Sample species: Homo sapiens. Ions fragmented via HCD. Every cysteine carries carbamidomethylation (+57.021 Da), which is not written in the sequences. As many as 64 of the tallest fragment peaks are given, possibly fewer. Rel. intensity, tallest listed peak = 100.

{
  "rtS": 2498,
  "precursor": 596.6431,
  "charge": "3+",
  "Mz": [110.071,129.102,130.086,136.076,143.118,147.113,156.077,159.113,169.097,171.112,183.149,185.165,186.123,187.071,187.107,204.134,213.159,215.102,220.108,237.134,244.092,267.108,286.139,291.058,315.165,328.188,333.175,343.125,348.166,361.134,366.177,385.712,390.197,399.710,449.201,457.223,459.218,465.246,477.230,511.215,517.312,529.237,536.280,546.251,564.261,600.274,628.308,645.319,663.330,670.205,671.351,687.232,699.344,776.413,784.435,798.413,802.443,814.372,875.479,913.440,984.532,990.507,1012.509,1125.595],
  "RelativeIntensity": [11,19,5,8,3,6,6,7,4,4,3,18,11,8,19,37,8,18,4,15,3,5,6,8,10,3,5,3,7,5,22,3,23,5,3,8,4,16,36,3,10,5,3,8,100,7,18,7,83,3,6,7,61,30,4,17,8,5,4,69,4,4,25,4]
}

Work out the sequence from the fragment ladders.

Precursor: m/z 596.6431; charge: 3+; neutral mass: 1786.907 Da.

The y series is read from the C-terminus and starts from water plus a proton (19.018):
y1 147.113: +128.095 = K
y2 204.134: +57.021 = G
y3 333.175: +129.041 = E
y4 390.197: +57.022 = G
y5 477.230: +87.033 = S
y6 564.261: +87.031 = S
y7 663.330: +99.069 = V
y8 776.413: +113.083 = L/I
y9 875.479: +99.066 = V
y10 990.507: +115.028 = D
Final y -> MH+: 797.41 = a gap, left open

b series read N-terminus first; origin at a proton (1.007):
b2 237.134: +236.127 = a gap that could be H + V
b3 366.177: +129.043 = E
b4 465.246: +99.069 = V
b5 628.308: +163.062 = Y
b6 699.344: +71.036 = A
b7 798.413: +99.069 = V
b8 913.440: +115.027 = D
b9 1012.509: +99.069 = V
b10 1125.595: +113.086 = L/I

Combined: [gap 236.127]EVYAVDVLVSSGEGK. These steps give only the mass of each gap. Read L as L or I.

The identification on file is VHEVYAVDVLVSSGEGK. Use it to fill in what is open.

VH weighs 236.127, for the gap of 236.127.
Peptide mass: 1786.910 Da (calculated).

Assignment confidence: 99%
Assignments: 147.113 is y1+ | 204.134 is y2+ | 333.175 is y3+ | 390.197 is y4+ | 477.230 is y5+ | 564.261 is y6+ | 663.330 is y7+ | 776.413 is y8+ | 875.479 is y9+ | 990.507 is y10+ | 237.134 is b2+ | 366.177 is b3+ | 465.246 is b4+ | 628.308 is b5+ | 699.344 is b6+ | 798.413 is b7+ | 399.710 is b7++ | 913.440 is b8+ | 457.223 is b8++ | 1012.509 is b9+ | 1125.595 is b10+ | 129.102 is y1-H2O+ | 130.086 is y1-NH3+ | 186.123 is y2-H2O+ | 187.107 is y2-NH3+ | 315.165 is y3-H2O+ | 459.218 is y5-H2O+ | 546.251 is y6-H2O+ | 645.319 is y7-H2O+ | 348.166 is b3-H2O+ | 671.351 is a6+ | 143.118 is internal AV-CO | 171.112 is internal AV | 185.165 is internal VL-CO | 187.071 is internal GE | 213.159 is internal VL | 215.102 is internal VD | 244.092 is internal GEG | 267.108 is internal HE | 286.139 is internal AVD | 328.188 is internal DVL | 361.134 is internal SSGE | 449.201 is internal YAVD | 529.237 is internal HEVY | 110.071 is H immonium | 136.076 is Y immonium